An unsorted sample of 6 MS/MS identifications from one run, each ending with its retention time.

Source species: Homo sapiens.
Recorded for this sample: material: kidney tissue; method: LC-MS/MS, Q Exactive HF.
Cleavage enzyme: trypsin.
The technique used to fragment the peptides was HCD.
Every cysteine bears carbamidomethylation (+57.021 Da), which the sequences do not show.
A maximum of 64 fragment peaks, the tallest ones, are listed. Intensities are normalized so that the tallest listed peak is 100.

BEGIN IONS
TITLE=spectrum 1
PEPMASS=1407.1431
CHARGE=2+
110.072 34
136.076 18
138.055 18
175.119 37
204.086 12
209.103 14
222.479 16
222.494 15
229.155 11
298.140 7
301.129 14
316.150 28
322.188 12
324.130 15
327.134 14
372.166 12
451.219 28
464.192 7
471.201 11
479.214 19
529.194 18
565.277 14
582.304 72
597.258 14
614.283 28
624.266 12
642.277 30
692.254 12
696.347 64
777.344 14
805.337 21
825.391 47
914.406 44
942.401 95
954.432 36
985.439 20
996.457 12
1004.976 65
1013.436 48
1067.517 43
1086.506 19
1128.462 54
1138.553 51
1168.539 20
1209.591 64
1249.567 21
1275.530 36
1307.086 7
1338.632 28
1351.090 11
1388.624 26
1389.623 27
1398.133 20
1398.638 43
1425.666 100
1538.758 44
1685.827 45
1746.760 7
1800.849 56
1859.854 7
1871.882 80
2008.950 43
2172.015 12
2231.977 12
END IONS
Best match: LSDYYYHADFLSEAALEENPYFR, probability 0.99
Fragment ions: imm. H (110.072) | imm. Y (136.076) | y1 (175.119) | internal HA (209.103) | b3-H2O (298.140) | internal YH (301.129) | b3 (316.150) | y2 (322.188) | internal HAD (324.130) | internal YY (327.134) | internal YHA (372.166) | a4 (451.219) | internal YYH (464.192) | internal HADF (471.201) | b4 (479.214) | internal SDYY (529.194) | y4-NH3 (565.277) | y4 (582.304) | a5 (614.283) | b5-H2O (624.266) | b5 (642.277) | y5 (696.347) | a6 (777.344) | b6 (805.337) | y6 (825.391) | a7 (914.406) | b7 (942.401) | y7 (954.432) | a8 (985.439) | y17-NH3++ (996.457) | y17++ (1004.976) | b8 (1013.436) | y8 (1067.517) | y18++ (1086.506) | b9 (1128.462) | y9 (1138.553) | y10 (1209.591) | y20++ (1249.567) | b10 (1275.530) | y21++ (1307.086) | y11 (1338.632) | b11 (1388.624) | b11 M+1 (1389.623) | prec-H2O++ (1398.133) | prec-NH3++ (1398.638) | y12 (1425.666) | y13 (1538.758) | y14 (1685.827) | b15 (1746.760) | y15 (1800.849) | b16 (1859.854) | y16 (1871.882) | y17 (2008.950) | y18 (2172.015) | b19 (2231.977)
Elution time: 93.6 minutes

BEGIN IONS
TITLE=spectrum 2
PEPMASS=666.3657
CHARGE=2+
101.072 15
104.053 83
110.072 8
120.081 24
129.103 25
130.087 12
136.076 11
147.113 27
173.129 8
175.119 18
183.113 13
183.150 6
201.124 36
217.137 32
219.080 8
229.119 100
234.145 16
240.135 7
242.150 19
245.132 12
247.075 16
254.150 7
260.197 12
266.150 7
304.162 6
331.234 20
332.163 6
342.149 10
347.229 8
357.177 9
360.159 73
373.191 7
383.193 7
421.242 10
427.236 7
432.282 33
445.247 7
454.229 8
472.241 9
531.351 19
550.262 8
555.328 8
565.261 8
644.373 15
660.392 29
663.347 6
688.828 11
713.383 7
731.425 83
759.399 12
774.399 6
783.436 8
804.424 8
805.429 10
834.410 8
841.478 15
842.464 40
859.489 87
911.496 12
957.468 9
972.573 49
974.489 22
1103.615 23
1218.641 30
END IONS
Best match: IDMLQAEVTALK, probability 0.99
Fragment ions: imm. Q (101.072) | imm. M (104.053) | y1-H2O (129.103) | y1-NH3 (130.087) | y1 (147.113) | a2 (201.124) | internal ML-CO (217.137) | internal DM-CO (219.080) | b2 (229.119) | internal LQ (242.150) | internal ML (245.132) | internal DM (247.075) | y2 (260.197) | y3 (331.234) | a3 (332.163) | b3-H2O (342.149) | b3 (360.159) | internal MLQ (373.191) | y8-H2O++ (421.242) | y4 (432.282) | y5 (531.351) | y6 (660.392) | y7 (731.425) | y8-H2O (841.478) | y8-NH3 (842.464) | y8 (859.489) | y9 (972.573) | y10 (1103.615) | y11 (1218.641)
Elution time: 73.0 minutes

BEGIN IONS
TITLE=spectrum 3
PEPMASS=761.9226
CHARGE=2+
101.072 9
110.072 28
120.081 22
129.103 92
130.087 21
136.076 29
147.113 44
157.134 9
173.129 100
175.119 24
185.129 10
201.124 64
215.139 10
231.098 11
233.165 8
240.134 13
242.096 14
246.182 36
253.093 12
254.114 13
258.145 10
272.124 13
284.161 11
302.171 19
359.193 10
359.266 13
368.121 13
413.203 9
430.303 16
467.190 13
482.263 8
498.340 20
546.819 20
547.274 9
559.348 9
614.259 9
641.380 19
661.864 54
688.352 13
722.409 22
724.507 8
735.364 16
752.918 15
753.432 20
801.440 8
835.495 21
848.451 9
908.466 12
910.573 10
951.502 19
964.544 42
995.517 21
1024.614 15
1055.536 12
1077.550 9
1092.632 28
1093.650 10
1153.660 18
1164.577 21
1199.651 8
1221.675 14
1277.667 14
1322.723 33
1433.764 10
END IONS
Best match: TVTEKELYEALVK, probability 0.99
Fragment ions: y1-H2O (129.103) | y1-NH3 (130.087) | imm. Y (136.076) | y1 (147.113) | internal AL-CO (157.134) | a2 (173.129) | internal AL (185.129) | b2 (201.124) | internal TE (231.098) | internal EK-H2O (240.134) | y2 (246.182) | internal EK (258.145) | b3-H2O (284.161) | b3 (302.171) | internal TEK (359.193) | y3 (359.266) | b4-H2O (413.203) | y4 (430.303) | y9++ (546.819) | b9++ (547.274) | y5 (559.348) | y11++ (661.864) | b6 (688.352) | y6 (722.409) | prec-H2O++ (752.918) | b7 (801.440) | y7 (835.495) | y8 (964.544) | y9 (1092.632) | b10 (1164.577) | y10 (1221.675) | b11 (1277.667) | y11 (1322.723)
Elution time: 68.9 minutes

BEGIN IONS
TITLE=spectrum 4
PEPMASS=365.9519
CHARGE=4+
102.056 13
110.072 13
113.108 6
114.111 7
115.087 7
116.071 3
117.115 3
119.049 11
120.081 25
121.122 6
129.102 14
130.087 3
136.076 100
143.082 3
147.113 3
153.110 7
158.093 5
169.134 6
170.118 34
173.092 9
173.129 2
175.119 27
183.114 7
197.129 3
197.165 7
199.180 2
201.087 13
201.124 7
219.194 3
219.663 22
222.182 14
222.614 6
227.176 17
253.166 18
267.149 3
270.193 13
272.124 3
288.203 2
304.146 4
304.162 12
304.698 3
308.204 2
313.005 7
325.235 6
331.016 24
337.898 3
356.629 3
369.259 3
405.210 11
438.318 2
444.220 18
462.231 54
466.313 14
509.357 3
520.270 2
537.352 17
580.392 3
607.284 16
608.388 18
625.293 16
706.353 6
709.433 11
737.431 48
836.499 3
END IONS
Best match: LRPVAAEVYGTER, probability 0.99
Fragment ions: imm. E (102.056) | internal AA-CO (115.087) | imm. Y (136.076) | internal AA (143.082) | y1-NH3 (158.093) | internal PV-CO (169.134) | internal AE-CO (173.092) | y1 (175.119) | internal PV (197.129) | internal AE (201.087) | y4-H2O++ (222.614) | b2-NH3 (253.166) | b2 (270.193) | internal AAE (272.124) | y5-H2O++ (304.146) | y2 (304.162) | b6++ (304.698) | y3 (405.210) | a4 (438.318) | y4-H2O (444.220) | y4 (462.231) | b4 (466.313) | a5 (509.357) | b5 (537.352) | a6 (580.392) | y5-H2O (607.284) | b6 (608.388) | y5 (625.293) | y6-H2O (706.353) | a7 (709.433) | b7 (737.431) | b8 (836.499)
Elution time: 39.3 minutes

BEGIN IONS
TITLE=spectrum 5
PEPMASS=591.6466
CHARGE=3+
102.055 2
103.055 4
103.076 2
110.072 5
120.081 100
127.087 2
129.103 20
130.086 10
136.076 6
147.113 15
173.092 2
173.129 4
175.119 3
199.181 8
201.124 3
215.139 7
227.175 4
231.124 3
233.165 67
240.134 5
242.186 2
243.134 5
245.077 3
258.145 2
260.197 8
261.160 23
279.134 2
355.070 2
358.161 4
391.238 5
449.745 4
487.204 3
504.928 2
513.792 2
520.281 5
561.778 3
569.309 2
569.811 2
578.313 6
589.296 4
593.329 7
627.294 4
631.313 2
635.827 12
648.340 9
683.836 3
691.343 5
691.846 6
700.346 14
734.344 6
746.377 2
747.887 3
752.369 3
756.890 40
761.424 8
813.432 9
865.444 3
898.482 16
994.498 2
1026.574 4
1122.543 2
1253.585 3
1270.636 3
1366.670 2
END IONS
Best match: FLLEDEKHIQEMLK, probability 0.99
Fragment ions: imm. E (102.055) | imm. H (110.072) | imm. F (120.081) | y1-H2O (129.103) | y1-NH3 (130.086) | y1 (147.113) | internal LL-CO (199.181) | internal LE-CO (215.139) | internal LL (227.175) | a2 (233.165) | internal EK-H2O (240.134) | y2-H2O (242.186) | internal LE (243.134) | internal ED (245.077) | internal EK (258.145) | y2 (260.197) | b2 (261.160) | internal LED (358.161) | y3 (391.238) | y7++ (449.745) | internal LEDE (487.204) | y12+++ (504.928) | y8++ (513.792) | y4 (520.281) | y9-H2O++ (569.309) | y9-H2O++ M+1 (569.811) | y9++ (578.313) | y5-NH3 (631.313) | y10++ (635.827) | y5 (648.340) | y11-H2O++ (691.343) | b11++ (691.846) | y11++ (700.346) | y12-H2O++ (747.887) | y12++ (756.890) | y6 (761.424) | y13++ (813.432) | y7 (898.482) | b8-H2O (994.498) | y8 (1026.574) | y10 (1270.636)
Elution time: 71.2 minutes

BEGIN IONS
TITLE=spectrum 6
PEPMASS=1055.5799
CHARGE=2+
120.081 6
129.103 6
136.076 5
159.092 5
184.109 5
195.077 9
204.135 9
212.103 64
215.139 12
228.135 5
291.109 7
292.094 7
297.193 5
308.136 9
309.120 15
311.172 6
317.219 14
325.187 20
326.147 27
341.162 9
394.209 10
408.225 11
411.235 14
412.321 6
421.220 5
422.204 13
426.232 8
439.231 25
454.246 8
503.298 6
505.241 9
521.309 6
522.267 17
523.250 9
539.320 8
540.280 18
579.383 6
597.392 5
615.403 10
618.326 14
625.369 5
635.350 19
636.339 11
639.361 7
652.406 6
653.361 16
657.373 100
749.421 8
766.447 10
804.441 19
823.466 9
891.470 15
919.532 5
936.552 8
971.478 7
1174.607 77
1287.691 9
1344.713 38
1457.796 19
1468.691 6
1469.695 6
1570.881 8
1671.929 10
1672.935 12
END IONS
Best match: NPNITLIGLPWSFPGWLGK, probability 0.99
Fragment ions: imm. F (120.081) | y1-H2O (129.103) | imm. W (159.092) | a2 (184.109) | b2-NH3 (195.077) | y2 (204.135) | b2 (212.103) | internal IT (215.139) | internal NI (228.135) | b3-H2O (308.136) | b3-NH3 (309.120) | y3 (317.219) | internal PNI (325.187) | b3 (326.147) | internal PGW (341.162) | a4 (411.235) | b4-H2O (421.220) | b4-NH3 (422.204) | b4 (439.231) | internal GLPW (454.246) | y4 (503.298) | b5-H2O (522.267) | b5-NH3 (523.250) | internal PNITL (539.320) | b5 (540.280) | a6 (625.369) | b6-H2O (635.350) | b6-NH3 (636.339) | internal PNITLI (652.406) | b6 (653.361) | y6 (657.373) | b7-NH3 (749.421) | b7 (766.447) | y7 (804.441) | b8 (823.466) | y8 (891.470) | b9-NH3 (919.532) | b9 (936.552) | y10 (1174.607) | y11 (1287.691) | y12 (1344.713) | y13 (1457.796) | y14 (1570.881) | y15 (1671.929) | y15 M+1 (1672.935)
Elution time: 107.0 minutes